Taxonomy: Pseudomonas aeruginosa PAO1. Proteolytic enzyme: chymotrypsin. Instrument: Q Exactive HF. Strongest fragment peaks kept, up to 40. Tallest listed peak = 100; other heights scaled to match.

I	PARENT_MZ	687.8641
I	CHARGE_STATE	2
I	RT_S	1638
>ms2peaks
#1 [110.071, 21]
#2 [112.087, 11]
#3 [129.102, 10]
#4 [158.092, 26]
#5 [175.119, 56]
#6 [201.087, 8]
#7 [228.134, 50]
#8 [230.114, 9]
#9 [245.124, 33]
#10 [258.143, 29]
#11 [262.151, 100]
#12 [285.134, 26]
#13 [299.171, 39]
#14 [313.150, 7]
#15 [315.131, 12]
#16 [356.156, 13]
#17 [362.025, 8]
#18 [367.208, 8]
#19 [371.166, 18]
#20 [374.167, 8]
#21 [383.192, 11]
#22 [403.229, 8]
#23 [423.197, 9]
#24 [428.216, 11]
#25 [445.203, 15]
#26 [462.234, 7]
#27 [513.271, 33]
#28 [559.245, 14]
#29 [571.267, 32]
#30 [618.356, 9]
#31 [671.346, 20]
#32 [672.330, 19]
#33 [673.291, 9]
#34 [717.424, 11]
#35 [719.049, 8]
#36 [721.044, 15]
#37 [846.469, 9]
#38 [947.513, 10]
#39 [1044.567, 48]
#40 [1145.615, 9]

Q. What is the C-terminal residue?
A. R = arginine.

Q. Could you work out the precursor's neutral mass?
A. 1373.714 Da, obtained as 2 × (m/z − 1.00728).

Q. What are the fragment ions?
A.
175.119	y1 +R
618.356	y5
717.424	y6 +V
846.469	y7 +E
947.513	y8 +T
1044.567	y9 +P
1145.615	y10 +T
230.114	b2 +QT
428.216	b4 +TP
158.092	y1-NH3
313.150	b3-H2O
112.087	imm. R-NH3

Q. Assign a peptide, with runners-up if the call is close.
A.
1. QTTPTEVTQITR	firm

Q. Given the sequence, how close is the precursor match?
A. The theoretical value, m/z 687.8648, yields a relative error of -1.0 ppm.

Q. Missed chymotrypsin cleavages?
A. Count: 0.